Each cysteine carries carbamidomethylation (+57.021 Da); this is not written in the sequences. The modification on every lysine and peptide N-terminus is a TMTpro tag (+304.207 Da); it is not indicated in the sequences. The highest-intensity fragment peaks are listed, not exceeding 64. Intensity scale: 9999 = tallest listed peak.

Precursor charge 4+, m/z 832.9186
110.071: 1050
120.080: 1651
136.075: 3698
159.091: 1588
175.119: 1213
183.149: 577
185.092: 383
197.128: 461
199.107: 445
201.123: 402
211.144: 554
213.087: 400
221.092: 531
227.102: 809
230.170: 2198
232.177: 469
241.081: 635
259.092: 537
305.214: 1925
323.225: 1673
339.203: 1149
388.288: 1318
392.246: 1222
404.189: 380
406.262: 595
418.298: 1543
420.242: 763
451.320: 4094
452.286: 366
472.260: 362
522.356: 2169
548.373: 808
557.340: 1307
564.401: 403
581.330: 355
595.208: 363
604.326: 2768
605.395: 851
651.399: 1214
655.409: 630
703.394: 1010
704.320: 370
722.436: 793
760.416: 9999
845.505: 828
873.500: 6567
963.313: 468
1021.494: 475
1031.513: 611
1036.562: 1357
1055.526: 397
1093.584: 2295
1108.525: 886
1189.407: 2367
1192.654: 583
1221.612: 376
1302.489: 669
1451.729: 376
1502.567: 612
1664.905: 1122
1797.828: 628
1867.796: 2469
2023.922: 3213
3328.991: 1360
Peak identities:
y1+ 451.320
y2+ 522.356
y3+ 651.399
y4+ 722.436
y10+ 1451.729
y13+ 1797.828
y15+ 2023.922
b1+ 392.246
b3+ 604.326
b4+ 703.394
b5+ 760.416
b6+ 873.500
b7+ 1036.562
b8+ 1093.584
b9+ 1192.654
a6+ 845.505
internal-IP-CO 183.149
internal-PD-CO 185.092
internal-PE-CO 199.107
internal-IP 211.144
internal-PD 213.087
internal-YG 221.092
internal-PE 227.102
imm(Y) 136.075
cleaved tag 305.214
Possible peptides: {"SPDVGLYGVIPECGETYQSDLAEAK plus a sodium ion in place of a proton (+21.982 Da), site not determined": "90%"}
Observed mass: 3327.645 Da

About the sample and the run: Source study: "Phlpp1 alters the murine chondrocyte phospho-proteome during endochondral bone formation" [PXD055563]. Sample from Mus musculus. Sample conditions: material: chondrocytes; extract: total protein (unenriched); fraction: 08. The peptides result from digestion with trypsin. The measurements were made on Orbitrap Fusion Lumos.